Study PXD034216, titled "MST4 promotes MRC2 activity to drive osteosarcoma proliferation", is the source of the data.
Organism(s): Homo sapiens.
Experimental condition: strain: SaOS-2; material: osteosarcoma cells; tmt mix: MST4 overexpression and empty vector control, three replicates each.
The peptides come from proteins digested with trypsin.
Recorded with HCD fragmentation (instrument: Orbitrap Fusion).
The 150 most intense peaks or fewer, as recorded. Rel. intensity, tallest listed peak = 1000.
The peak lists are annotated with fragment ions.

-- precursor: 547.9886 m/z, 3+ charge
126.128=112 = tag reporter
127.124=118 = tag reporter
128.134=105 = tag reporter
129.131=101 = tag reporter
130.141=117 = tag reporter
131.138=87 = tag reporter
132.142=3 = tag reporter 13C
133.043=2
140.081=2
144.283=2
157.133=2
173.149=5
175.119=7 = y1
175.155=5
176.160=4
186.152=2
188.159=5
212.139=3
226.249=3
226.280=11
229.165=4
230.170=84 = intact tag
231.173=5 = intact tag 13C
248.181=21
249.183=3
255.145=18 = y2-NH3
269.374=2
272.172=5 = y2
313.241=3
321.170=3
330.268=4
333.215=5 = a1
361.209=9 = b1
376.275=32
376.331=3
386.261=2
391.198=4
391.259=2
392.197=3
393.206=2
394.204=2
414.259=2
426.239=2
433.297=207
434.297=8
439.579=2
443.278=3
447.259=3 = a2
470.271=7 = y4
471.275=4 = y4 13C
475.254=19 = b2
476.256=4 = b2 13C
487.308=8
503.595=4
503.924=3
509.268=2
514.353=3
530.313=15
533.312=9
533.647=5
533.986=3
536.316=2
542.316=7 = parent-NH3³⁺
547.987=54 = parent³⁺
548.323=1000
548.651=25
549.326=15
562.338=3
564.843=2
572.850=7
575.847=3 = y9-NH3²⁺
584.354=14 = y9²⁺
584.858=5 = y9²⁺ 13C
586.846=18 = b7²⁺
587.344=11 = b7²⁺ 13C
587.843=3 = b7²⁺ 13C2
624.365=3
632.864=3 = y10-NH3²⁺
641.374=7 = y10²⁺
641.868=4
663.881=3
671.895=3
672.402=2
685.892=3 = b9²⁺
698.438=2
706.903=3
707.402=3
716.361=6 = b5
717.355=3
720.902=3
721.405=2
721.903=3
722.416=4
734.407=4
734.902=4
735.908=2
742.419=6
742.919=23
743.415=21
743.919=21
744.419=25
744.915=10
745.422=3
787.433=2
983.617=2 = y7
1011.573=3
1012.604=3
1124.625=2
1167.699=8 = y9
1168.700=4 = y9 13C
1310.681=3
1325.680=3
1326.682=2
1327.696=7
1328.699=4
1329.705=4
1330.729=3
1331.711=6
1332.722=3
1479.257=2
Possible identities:
  [TMT6plex]-MNPSGVK[TMT6plex]PTPR | high, 99%
Modified residues: a TMT 6/10/11-plex tag on the N-terminus and a TMT 6/10/11-plex tag on K7; Theoretical neutral mass: 1640.9438 Da; Intensity explained: 37%; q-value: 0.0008; Protein match: Kelch domain-containing protein 4 (KLHDC4, Q8TBB5); Residues: 286-296; Residues the ladder does not order: P3-S4, V6-K7, P8-T9